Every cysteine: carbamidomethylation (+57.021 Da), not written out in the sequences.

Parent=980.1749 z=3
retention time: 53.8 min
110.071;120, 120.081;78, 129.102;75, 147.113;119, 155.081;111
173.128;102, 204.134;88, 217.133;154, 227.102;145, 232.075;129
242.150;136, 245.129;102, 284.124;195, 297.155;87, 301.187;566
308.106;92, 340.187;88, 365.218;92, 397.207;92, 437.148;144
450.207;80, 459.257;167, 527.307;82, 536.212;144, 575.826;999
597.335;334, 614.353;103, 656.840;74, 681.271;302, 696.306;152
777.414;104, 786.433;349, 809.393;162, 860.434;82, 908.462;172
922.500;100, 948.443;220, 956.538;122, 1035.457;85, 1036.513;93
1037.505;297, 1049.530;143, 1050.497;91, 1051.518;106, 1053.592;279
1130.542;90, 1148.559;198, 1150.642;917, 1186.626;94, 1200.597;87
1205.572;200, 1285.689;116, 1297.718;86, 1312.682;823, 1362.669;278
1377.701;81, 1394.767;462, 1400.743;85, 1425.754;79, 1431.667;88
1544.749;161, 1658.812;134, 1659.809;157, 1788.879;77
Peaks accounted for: y1 at 147.113 | y7 at 786.433 | y9 at 956.538 | y10 at 1053.592 | y10 2+ at 527.307 | y11 at 1150.642 | y11 2+ at 575.826 | y12 at 1297.718 | y13 at 1394.767 | b2 at 232.075 | b6 at 681.271 | b9 at 948.443 | b10 at 1035.457 | b11 at 1148.559 | b12 at 1205.572 | b14 at 1431.667 | b15 at 1544.749 | b17 at 1788.879 | y1-H2O at 129.102 | b11-H2O at 1130.542 | internal-PG at 155.081 | internal-PF-CO at 217.133 | internal-PE at 227.102 | internal-PF at 245.129 | internal-GPE at 284.124 | internal-PEL at 340.187 | internal-PPGL at 365.218 | internal-LGPE at 397.207 | internal-PSHQ at 450.207 | imm H at 110.071 | imm F at 120.081
Best hit: ACPSHQPGISLGPELPFPPGLPTVDNIK
Match probability: 99%
Modifications: only the fixed ones
Monoisotopic mass: 2937.5059 Da
Share of listed intensity explained: 54%
Cleavages seen: 14 of 27
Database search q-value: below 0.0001
Protein: Extracellular matrix protein 1 (ECM1, A0ABI0P3X9)
Protein positions: 317-344
Observed mass: 2937.503 Da

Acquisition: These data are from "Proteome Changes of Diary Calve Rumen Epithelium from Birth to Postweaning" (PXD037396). In terms of species, the sample is from Bos taurus. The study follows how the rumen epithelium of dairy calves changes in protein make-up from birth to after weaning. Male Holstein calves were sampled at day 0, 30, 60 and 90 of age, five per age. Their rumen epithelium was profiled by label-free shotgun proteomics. Sample details: strain: Holstein; material: rumen epithelium. Cleaved with trypsin. For these measurements the instrument was Q Exactive HF and fragmentation was done by HCD.